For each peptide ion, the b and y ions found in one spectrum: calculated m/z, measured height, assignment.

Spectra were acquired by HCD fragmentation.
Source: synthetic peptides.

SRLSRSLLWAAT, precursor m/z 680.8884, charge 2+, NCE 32
120.066 17 y1
191.103 15 y2
244.140 13 b2
262.140 3 y3
344.198 3 b6²⁺
357.224 3 b3
400.741 8 b7²⁺
444.257 4 b4
448.219 6 y4
457.283 23 b8²⁺
550.322 51 b9²⁺
585.841 82 b10²⁺
600.358 9 b5
621.359 100 b11²⁺
637.372 6 y11²⁺
800.474 4 b7
913.558 5 b8
1004.552 6 y9
1099.637 5 b9
1117.636 36 y10
1170.674 3 b10

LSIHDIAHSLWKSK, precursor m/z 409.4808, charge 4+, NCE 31
147.113 43 y1
201.123 69 b2
234.145 87 y2
362.240 42 y3
374.721 4 y6²⁺
441.239 93 y11³⁺
443.251 30 y7²⁺
444.240 4 b8²⁺
478.933 7 y12³⁺
487.756 10 b9²⁺
507.944 31 y13³⁺
535.311 6 y9²⁺
548.319 70 y4
566.293 36 b5
592.825 53 y10²⁺
637.338 52 b11²⁺
661.354 100 y11²⁺
748.435 90 y6
750.414 13 b7
885.494 22 y7
956.531 25 y8
1069.615 15 y9
1184.642 5 y10

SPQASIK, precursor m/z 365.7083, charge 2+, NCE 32
147.113 63 y1
185.092 19 b2
260.197 20 y2
313.151 4 b3
322.192 100 y6²⁺
347.229 25 y3
384.188 24 b4
418.266 49 y4
471.220 2 b5
546.325 51 y5
643.377 18 y6

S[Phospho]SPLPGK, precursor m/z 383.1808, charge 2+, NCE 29
147.113 9 y1
204.134 10 y2
256.166 54 y5²⁺
301.187 100 y3
414.271 20 y4
511.324 28 y5
598.356 5 y6

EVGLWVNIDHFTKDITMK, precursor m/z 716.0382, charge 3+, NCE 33
147.113 41 y1
229.118 34 b2
278.153 36 y2
286.140 31 b3
379.201 34 y3
492.285 30 y4
560.795 28 y9²⁺
607.312 15 y5
618.308 16 y10²⁺
674.850 18 y11²⁺
706.354 10 b12²⁺
731.872 90 y12²⁺
735.407 3 y6
781.406 92 y13²⁺
836.455 25 y7
874.445 100 y14²⁺
959.498 69 y16²⁺
983.523 26 y8
1120.582 18 y9
1235.609 20 y10
1462.736 7 y12